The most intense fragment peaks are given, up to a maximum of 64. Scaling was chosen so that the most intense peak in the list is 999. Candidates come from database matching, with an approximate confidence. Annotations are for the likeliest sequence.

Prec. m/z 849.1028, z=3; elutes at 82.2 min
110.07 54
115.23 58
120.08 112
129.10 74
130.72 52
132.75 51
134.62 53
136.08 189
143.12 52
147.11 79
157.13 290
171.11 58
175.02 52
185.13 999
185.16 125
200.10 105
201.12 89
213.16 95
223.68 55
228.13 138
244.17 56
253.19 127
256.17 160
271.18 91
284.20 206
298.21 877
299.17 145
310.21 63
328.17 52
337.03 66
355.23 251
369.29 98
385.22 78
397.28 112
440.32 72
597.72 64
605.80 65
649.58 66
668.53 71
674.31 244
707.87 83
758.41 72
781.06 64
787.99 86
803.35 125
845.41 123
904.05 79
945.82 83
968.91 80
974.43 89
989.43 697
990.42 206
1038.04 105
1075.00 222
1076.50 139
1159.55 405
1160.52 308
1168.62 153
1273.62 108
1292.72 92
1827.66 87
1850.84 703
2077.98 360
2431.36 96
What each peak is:
- immonium H, 110.07
- y1-H2O, 129.10
- immonium Y, 136.08
- int. VA-CO, 143.12
- y1, 147.11
- a2, 157.13
- int. VA, 171.11
- b2, 185.13
- int. LV-CO, 185.16
- int. AGA, 200.10
- int. LV, 213.16
- int. VAG, 228.13
- int. ALV, 284.20
- b3, 298.21
- int. VAGA, 299.17
- int. ALVA, 355.23
- a4, 369.29
- y3, 385.22
- b4, 397.28
- y6, 674.31
- y7, 803.35
- y8, 989.43
- y20++, 1075.00
- y10, 1159.55
- y16, 1850.84
- y19, 2077.98
Leading candidate: LALVAGAVYGTQELGIWESSDHTK
Confidence: good
Molecular formula: C114H177N29O37 | Monoisotopic mass: 2544.2860 Da | Error: +0.2 ppm | From protein: MICOS complex subunit MIC13 (CG32953, Q9VKG6) | Location: 8-31 | Precursor neutral mass: 2544.287 Da | Stretches of unproven order: L1-A2, G6-V8, Y9-L14, G15-I16, S19-D21, H22-T23

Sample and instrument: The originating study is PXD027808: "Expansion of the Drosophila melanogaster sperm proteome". The sample material stems from Drosophila melanogaster. Digested with trypsin. The measurements were made on Q Exactive.